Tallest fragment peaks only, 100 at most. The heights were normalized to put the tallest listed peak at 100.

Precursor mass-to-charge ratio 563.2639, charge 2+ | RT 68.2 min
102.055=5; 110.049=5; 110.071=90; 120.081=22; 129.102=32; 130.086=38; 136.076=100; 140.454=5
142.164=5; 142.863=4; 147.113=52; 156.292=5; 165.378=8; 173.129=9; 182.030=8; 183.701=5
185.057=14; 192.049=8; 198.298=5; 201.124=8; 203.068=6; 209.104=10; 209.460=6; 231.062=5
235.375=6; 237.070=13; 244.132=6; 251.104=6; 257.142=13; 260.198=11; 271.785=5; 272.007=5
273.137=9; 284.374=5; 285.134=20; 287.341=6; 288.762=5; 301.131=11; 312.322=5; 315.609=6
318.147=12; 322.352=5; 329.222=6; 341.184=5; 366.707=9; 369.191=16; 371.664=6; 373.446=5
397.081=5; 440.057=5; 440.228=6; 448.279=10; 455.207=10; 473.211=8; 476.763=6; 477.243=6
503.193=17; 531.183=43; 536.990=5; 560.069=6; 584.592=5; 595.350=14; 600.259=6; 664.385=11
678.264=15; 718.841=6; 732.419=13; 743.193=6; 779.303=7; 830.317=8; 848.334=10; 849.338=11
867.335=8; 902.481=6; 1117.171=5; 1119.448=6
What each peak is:
110.071	imm H
120.081	imm F
129.102	y1-H2O
130.086	y1-NH3
136.076	imm Y
147.113	y1
173.129	int. SI-CO
201.124	int. SI
203.068	a2
231.062	b2
257.142	int. HF-CO
260.198	y2
273.137	int. YH-CO
285.134	int. HF
301.131	int. YH
329.222	y3-H2O
366.707	y6^2
448.279	y4
503.193	a4
531.183	b4
595.350	y5
678.264	b5
779.303	b6
848.334	b7-H2O
Potential peptides:
1) DDYHFTSIK [confident, 99%]
Chemical formula: C51H72N12O17
Monoisotopic mass: 1124.5138 Da
Precursor error: -0.5 ppm
Explained intensity: 61%
Protein match: Myeloid cell nuclear differentiation antigen (MNDA, P41218)
Position in protein: 18-26
Species: Homo sapiens
Measured neutral mass: 1124.513 Da
Order taken from the database: none

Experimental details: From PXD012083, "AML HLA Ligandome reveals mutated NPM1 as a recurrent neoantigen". Species: Homo sapiens. Sample details: material: peripheral blood mononuclear cells; clinical group: acute myeloid leukemia; extract: HLA-bound peptides (immunoprecipitation). Note that the peptides were measured with no protease digestion. Fragmentation = HCD.